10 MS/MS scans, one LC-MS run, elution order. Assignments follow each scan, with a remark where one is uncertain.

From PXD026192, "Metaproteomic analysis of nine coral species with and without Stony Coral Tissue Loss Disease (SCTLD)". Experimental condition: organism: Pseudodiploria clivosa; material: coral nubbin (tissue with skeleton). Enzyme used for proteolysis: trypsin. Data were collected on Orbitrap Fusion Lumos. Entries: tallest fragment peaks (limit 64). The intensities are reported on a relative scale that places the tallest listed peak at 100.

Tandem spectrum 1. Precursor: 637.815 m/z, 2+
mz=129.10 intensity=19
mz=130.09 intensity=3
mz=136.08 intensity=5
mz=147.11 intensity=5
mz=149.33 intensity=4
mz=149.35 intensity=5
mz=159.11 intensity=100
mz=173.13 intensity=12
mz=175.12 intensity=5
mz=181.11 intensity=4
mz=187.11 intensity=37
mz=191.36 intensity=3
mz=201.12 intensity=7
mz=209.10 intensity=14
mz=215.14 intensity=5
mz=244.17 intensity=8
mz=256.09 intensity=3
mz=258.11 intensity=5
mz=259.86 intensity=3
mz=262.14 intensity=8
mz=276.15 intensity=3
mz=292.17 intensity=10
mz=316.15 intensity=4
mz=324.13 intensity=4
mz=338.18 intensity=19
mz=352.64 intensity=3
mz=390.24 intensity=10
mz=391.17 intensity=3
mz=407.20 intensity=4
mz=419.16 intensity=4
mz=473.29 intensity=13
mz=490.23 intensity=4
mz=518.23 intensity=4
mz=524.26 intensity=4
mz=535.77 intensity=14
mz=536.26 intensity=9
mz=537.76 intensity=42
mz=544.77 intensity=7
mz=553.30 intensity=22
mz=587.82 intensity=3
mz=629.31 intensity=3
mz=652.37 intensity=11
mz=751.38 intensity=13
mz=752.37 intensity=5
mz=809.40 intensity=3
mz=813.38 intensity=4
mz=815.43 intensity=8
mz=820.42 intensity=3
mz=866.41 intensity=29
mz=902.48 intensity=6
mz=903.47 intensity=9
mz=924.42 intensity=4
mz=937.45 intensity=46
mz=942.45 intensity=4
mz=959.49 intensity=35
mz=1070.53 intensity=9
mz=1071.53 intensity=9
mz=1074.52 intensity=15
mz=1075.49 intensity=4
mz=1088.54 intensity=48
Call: TVHADYN(deam)AVQR (0.98)
Annotated peaks: immonium Y = 136.08, a(2) = 173.13, y(1) = 175.12, b(2) = 201.12, b(3) = 338.18, y(4) = 473.29, b(5) = 524.26, y(9)(2+) = 537.76, prec-NH3(2+) = 629.31, y(6) = 751.38, y(7) = 866.41, y(8) = 937.45, y(9) = 1074.52

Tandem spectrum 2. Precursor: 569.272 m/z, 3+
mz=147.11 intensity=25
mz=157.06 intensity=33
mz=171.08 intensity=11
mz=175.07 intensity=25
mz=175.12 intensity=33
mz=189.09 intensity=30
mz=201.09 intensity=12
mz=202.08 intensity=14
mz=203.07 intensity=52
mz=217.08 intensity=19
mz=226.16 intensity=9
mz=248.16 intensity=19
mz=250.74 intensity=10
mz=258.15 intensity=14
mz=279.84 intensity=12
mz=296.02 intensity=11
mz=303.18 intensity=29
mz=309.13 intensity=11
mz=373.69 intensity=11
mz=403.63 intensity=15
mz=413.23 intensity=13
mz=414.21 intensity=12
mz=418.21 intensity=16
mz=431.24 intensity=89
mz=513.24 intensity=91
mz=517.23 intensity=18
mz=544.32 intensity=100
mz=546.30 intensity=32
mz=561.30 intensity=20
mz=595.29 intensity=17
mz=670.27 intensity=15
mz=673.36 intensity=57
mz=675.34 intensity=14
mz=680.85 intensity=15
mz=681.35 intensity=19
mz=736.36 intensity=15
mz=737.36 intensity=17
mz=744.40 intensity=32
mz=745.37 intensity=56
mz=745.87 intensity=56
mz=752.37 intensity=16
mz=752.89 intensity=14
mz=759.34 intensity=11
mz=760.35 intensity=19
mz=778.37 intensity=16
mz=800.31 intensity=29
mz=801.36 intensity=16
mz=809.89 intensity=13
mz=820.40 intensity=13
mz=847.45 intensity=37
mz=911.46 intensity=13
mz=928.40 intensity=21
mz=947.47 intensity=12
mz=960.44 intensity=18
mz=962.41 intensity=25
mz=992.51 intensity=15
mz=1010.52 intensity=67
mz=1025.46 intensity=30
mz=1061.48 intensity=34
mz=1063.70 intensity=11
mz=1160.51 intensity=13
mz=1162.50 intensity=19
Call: SDSNLKN(deam)SDAEIQQR (0.98)
Annotated peaks: a(2) = 175.07, y(1) = 175.12, b(2) = 203.07, y(2) = 303.18, y(3)-H2O = 413.23, y(3)-NH3 = 414.21, y(3) = 431.24, b(5) = 517.23, y(4) = 544.32, y(10)(2+) = 595.29, y(5) = 673.36, y(6) = 744.40, y(13)(2+) = 752.37, b(7) = 760.35, y(14)(2+) = 809.89, b(9) = 962.41, y(9) = 1061.48, b(11) = 1162.50

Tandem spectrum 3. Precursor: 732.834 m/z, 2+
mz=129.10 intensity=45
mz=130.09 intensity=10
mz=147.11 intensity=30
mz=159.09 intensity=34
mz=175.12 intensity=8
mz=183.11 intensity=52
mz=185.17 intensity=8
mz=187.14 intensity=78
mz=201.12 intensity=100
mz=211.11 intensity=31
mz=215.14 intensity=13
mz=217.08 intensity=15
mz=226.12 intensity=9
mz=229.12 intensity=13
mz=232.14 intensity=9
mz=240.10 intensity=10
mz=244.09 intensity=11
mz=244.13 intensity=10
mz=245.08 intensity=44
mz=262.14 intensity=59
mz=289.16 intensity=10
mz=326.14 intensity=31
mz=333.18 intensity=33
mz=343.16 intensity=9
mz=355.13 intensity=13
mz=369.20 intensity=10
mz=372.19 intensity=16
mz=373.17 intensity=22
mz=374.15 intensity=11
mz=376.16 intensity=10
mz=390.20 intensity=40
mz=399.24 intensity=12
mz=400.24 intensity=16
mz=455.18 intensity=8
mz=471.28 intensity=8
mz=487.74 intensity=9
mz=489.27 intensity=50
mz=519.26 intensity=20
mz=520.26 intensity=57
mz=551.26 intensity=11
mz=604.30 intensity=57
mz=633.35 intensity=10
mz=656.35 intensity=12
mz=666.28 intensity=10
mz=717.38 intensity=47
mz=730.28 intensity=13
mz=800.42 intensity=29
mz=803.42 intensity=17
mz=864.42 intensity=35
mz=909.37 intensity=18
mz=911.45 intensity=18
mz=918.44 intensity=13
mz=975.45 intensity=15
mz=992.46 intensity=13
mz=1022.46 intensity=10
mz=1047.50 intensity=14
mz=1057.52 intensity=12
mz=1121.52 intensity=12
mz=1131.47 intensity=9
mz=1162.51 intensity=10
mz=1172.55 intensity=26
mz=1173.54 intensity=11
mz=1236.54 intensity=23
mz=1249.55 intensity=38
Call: EVDEQM(ox)LN(deam)VQN(deam)K (0.80); EVDEQM(ox)IN(deam)VQN(deam)K (0.20)
Annotated peaks for the first candidate: y(1)-H2O = 129.10, y(1)-NH3 = 130.09, y(1) = 147.11, a(2) = 201.12, b(2)-H2O = 211.11, internal DE-CO = 217.08, b(2) = 229.12, internal QN(deam) = 244.09, y(2)-H2O = 244.13, internal DE = 245.08, y(2) = 262.14, b(3)-H2O = 326.14, internal N(deam)VQ = 343.16, y(3)-H2O = 372.19, y(3)-NH3 = 373.17, internal M(ox)LN(deam) = 376.16, y(3) = 390.20, b(4)-H2O = 455.18, y(4) = 489.27, y(5) = 604.30, y(6) = 717.38, b(6)-H2O = 730.28, y(7)-CH4SO = 800.42, y(7) = 864.42, y(8)-NH3 = 975.45, y(8) = 992.46, y(9)-CH4SO = 1057.52, y(9) = 1121.52, y(10)-CH4SO = 1172.55, y(10) = 1236.54

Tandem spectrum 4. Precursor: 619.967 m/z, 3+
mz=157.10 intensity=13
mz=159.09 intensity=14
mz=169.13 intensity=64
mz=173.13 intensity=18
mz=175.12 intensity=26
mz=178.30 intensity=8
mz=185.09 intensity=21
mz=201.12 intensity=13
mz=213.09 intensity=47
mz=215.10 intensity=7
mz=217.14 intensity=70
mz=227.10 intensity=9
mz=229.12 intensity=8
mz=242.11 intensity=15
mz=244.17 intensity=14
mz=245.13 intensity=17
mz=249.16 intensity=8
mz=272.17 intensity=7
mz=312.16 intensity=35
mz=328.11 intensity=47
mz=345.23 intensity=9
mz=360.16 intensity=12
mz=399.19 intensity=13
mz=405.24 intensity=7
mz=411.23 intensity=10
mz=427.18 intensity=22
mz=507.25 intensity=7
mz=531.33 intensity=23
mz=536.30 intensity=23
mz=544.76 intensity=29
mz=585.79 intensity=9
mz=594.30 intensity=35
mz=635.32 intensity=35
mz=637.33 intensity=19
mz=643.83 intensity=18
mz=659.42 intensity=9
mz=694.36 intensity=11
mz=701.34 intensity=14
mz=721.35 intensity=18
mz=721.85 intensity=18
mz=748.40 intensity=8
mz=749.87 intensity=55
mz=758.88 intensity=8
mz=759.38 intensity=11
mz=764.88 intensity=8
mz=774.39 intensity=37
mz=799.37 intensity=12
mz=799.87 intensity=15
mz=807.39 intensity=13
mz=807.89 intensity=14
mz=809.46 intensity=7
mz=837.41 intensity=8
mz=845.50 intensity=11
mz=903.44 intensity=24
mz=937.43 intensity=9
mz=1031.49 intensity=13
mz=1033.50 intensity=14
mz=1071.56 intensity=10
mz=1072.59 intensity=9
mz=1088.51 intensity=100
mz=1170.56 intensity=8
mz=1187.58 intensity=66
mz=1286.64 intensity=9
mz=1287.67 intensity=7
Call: IMDPN(deam)VVGQEHYEVAR (0.99)
Annotated peaks: internal VG = 157.10, y(1) = 175.12, internal DP-CO = 185.09, internal EV-CO = 201.12, internal DP = 213.09, internal N(deam)V = 215.10, a(2) = 217.14, internal EV = 229.12, b(2) = 245.13, internal PN(deam)V = 312.16, internal DPN(deam) = 328.11, y(3) = 345.23, b(3) = 360.16, internal PN(deam)VV = 411.23, internal DPN(deam)V = 427.18, y(8)-H2O(2+) = 507.25, y(9)(2+) = 544.76, y(10)-NH3(2+) = 585.79, y(10)(2+) = 594.30, y(11)-NH3(2+) = 635.32, y(5) = 637.33, y(11)(2+) = 643.83, y(12)(2+) = 701.34, y(13)(2+) = 749.87, y(6) = 774.39, y(14)(2+) = 807.39, y(14)(2+) iso1 = 807.89, y(7) = 903.44, y(8) = 1031.49, y(9) = 1088.51, y(10)-NH3 = 1170.56, y(10) = 1187.58

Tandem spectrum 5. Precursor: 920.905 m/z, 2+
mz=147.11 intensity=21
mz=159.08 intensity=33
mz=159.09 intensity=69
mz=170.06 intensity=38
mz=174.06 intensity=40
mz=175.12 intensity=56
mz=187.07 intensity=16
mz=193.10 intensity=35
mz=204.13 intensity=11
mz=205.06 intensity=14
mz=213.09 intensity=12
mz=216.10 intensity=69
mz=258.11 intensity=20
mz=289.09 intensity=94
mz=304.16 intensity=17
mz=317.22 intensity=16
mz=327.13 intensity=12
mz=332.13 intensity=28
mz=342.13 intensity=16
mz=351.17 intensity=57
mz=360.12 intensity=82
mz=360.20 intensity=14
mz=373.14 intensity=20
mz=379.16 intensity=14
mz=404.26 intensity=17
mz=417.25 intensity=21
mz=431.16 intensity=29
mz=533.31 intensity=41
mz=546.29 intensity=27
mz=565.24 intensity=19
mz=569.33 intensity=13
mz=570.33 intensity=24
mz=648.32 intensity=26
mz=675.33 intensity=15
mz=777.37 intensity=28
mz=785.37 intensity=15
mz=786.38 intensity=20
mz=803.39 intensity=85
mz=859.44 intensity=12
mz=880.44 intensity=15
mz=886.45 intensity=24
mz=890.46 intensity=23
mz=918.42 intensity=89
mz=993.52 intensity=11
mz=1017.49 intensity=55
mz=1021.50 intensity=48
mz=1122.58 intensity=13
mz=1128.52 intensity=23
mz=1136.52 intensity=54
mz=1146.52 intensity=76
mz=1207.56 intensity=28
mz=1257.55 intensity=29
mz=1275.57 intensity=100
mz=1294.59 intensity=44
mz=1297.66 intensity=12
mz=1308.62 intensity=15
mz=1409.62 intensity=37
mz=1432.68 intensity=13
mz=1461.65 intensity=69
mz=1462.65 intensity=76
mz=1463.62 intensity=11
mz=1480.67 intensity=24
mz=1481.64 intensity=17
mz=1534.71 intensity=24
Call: M(ox)PDGFDRSDADAEELR with an M+1 precursor (0.55); something else (0.45)
Annotated peaks: y(1) = 175.12, internal ADA = 258.11, a(3) = 332.13, b(3) = 360.12, internal DADA = 373.14, y(3) = 417.25, y(4) = 546.29, y(7)-H2O = 785.37, y(7)-H2O iso1 = 786.38, y(7) = 803.39, y(8) = 918.42, y(13)-H2O = 1462.65, y(13) = 1480.67

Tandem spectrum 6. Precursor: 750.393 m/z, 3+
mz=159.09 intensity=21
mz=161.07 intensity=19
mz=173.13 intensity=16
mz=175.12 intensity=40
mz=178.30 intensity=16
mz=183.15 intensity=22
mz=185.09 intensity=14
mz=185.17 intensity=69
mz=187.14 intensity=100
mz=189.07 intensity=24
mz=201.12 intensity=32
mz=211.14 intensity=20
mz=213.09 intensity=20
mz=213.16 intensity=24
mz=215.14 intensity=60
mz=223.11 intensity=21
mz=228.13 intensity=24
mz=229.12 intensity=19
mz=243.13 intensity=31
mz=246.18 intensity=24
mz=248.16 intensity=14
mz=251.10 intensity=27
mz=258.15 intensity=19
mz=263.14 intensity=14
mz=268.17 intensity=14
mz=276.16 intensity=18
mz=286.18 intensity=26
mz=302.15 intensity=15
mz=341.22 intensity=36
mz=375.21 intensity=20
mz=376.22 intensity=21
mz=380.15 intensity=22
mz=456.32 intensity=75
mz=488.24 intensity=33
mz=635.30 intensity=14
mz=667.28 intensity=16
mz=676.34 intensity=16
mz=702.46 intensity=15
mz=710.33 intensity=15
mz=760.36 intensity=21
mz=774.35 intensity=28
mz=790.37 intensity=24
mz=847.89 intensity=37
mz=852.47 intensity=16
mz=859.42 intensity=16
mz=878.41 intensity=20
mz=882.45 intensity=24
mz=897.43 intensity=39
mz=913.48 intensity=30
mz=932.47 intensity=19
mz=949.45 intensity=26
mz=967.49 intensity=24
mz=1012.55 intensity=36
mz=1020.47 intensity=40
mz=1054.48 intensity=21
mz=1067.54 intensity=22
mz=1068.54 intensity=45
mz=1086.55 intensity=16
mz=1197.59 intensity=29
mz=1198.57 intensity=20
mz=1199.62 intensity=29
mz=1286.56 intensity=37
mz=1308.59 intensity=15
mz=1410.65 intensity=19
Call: TIAAEHSSQD(me)LENHFVPLVK (0.30); TIAAE(me)HSSQDLENHFVPLVK (0.05); something else (0.65)
Annotated peaks for the first candidate: a(2) = 187.14, b(2) = 215.14, y(2) = 246.18, b(3)-H2O = 268.17, b(3) = 286.18, y(4) = 456.32, y(6) = 702.46, b(14)(2+) = 774.35, b(15)(2+) = 847.89, y(15)(2+) = 882.45, b(16)(2+) = 897.43, b(10) = 1054.48, b(13) = 1410.65

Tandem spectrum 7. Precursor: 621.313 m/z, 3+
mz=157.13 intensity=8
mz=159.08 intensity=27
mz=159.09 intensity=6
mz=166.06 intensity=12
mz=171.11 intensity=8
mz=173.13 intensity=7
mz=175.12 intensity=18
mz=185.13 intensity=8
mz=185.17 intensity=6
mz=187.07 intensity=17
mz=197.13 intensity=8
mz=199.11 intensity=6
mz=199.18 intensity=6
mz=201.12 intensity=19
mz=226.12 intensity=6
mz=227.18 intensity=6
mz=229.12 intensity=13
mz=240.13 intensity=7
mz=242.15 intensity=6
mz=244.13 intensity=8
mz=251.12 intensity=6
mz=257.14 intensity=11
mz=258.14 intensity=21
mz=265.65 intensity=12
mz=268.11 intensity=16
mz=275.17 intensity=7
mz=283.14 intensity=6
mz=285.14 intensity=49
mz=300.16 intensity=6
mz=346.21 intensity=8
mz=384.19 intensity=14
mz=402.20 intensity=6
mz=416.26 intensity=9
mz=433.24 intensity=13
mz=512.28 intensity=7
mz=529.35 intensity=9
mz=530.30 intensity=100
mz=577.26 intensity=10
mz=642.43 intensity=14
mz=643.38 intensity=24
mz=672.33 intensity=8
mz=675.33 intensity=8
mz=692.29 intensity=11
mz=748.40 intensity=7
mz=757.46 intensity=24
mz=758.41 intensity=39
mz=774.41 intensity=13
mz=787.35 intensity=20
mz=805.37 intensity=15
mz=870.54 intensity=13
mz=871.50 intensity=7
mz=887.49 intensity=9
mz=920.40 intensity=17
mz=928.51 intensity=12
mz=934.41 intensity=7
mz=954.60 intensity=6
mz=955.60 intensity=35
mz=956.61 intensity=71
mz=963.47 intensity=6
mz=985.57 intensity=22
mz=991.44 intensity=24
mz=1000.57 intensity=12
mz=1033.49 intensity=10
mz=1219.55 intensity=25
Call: not identified

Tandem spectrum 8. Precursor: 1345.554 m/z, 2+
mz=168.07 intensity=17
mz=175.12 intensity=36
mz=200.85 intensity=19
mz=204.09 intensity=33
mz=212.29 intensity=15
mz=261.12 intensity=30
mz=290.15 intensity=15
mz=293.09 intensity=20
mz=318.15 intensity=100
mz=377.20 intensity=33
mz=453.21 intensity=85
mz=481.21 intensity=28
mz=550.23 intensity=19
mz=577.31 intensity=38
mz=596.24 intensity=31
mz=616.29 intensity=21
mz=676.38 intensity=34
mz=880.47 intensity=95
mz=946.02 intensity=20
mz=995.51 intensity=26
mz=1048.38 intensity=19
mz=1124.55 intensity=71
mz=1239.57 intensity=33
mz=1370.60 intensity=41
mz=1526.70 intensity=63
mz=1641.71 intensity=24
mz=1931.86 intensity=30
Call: YPGYYDSSDDGVMDEDGFVSIMAR with an M+1 precursor (0.99)
Annotated peaks: y(1) = 175.12, b(2) = 261.12, a(3) = 290.15, b(3) = 318.15, y(3) = 377.20, a(4) = 453.21, b(4) = 481.21, y(5) = 577.31, internal PGYYD = 596.24, y(6) = 676.38, y(8) = 880.47, y(9) = 995.51, b(9) = 1048.38, y(10) = 1124.55, y(11) = 1239.57, y(12) = 1370.60, y(14) = 1526.70, y(15) = 1641.71

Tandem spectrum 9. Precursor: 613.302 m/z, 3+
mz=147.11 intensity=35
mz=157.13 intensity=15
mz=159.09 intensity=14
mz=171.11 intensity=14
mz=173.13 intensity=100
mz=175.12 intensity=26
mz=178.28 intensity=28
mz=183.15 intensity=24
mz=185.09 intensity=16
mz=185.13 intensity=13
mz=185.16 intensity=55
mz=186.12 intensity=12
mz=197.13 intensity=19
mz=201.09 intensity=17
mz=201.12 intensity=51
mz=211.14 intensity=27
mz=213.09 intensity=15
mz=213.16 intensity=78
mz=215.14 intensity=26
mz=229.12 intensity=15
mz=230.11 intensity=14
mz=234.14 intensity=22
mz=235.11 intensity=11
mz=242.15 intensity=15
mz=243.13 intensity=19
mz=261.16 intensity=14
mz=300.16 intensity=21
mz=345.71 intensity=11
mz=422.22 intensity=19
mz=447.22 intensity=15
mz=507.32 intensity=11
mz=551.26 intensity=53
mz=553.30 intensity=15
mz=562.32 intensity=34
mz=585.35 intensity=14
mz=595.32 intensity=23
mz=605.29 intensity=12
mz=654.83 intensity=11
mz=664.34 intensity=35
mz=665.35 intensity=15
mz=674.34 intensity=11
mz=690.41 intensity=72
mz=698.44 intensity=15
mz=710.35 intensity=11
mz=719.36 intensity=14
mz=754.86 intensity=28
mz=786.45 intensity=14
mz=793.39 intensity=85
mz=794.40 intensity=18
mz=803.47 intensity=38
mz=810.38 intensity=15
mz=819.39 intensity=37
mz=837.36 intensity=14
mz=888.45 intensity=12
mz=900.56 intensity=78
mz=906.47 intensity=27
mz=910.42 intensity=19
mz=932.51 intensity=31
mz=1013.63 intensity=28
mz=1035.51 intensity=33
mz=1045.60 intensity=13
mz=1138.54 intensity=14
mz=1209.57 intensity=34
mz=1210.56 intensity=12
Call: SLEAEVAELADQLGEGGK and a sodium ion in place of a proton (+21.982 Da), position not fixed by the fragments (0.90)
Annotated peaks: y(1) = 147.11, a(2) = 173.13, y(2)-H2O = 186.12, b(2) = 201.12, y(3) = 261.16, internal AEV = 300.16, y(5) = 447.22, y(12)(2+) = 605.29, y(13)(2+) = 654.83, y(14)-H2O(2+) = 710.35, y(15)(2+) = 754.86, y(16)-H2O(2+) = 810.38, y(16)(2+) = 819.39, b(10) = 1035.51, y(11) = 1138.54, y(12) = 1209.57

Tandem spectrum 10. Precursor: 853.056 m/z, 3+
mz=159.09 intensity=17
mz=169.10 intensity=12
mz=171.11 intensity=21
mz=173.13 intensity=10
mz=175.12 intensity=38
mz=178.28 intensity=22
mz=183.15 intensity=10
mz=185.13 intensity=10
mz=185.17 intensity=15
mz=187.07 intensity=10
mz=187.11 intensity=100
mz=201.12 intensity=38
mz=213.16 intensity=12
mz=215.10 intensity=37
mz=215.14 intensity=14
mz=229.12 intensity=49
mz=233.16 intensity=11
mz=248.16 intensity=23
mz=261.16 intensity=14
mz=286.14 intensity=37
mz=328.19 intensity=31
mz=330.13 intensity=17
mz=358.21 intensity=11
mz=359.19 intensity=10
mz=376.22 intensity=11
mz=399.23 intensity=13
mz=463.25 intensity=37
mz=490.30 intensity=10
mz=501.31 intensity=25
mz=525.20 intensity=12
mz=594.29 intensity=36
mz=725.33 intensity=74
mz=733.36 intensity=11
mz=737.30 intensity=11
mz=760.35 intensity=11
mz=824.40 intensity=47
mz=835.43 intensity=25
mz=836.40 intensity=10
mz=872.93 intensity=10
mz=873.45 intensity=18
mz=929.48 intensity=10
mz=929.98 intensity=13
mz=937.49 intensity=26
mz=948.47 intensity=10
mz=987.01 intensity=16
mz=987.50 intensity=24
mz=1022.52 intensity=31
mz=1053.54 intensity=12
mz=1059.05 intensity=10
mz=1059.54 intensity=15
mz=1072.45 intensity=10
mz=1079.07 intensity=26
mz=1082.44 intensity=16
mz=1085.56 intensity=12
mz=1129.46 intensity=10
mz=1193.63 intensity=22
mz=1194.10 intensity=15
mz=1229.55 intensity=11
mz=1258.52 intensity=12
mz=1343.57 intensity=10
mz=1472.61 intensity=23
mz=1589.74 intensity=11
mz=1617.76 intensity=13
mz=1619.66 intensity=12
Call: DVDADGSGHIDFNEFLVMMSQTK with an M+1 precursor (0.99)
Annotated peaks: a(2) = 187.11, b(2) = 215.10, y(2) = 248.16, internal VDA = 286.14, b(3) = 330.13, y(3)-H2O = 358.21, y(3)-NH3 = 359.19, y(3) = 376.22, y(4) = 463.25, y(5) = 594.29, y(6) = 725.33, y(7) = 824.40, y(8) = 937.49, b(11) = 1082.44, b(13) = 1343.57, b(14) = 1472.61, y(13) = 1589.74, b(15) = 1619.66